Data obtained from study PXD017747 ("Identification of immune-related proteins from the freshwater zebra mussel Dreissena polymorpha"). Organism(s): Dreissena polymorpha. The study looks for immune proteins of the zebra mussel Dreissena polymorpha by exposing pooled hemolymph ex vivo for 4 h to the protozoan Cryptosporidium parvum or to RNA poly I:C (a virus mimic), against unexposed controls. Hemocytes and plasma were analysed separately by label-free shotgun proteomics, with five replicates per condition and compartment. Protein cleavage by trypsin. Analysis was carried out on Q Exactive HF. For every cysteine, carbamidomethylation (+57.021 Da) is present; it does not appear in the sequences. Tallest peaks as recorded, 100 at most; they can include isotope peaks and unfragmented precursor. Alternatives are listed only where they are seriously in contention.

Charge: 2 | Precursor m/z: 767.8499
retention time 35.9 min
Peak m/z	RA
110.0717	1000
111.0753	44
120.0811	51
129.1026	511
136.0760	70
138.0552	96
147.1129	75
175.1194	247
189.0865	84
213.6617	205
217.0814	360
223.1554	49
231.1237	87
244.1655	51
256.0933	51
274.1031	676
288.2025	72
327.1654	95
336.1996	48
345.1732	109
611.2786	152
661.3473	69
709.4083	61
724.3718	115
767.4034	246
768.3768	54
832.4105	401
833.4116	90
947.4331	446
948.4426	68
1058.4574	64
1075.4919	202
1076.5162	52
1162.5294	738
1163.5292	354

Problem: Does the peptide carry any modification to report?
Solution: Nope.

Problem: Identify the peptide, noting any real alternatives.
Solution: TDGVSQDGNCNVLR
Confidence: very strong
Also possible: none

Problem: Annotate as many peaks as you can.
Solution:
y10 1162.5294
b3 274.1031
y8 947.4331
y7 832.4105
b2 217.0814
y10 M+1 1163.5292
y1 175.1194
y9 1075.4919
y7 M+1 833.4116
a2 189.0865
y2 288.2025
y5 661.3473
y8 M+1 948.4426
y9-NH3 1058.4574
b3-H2O 256.0933

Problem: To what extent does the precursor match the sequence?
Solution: Since the calculated m/z is 767.8494, the error works out to +0.7 ppm.

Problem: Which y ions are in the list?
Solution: y1, y2, y5, y7, y8, y9 and y10.

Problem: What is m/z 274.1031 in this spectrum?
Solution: The annotation at m/z 274.1031 is b3, which stands for the first 3 residues (TDG), charge 1+.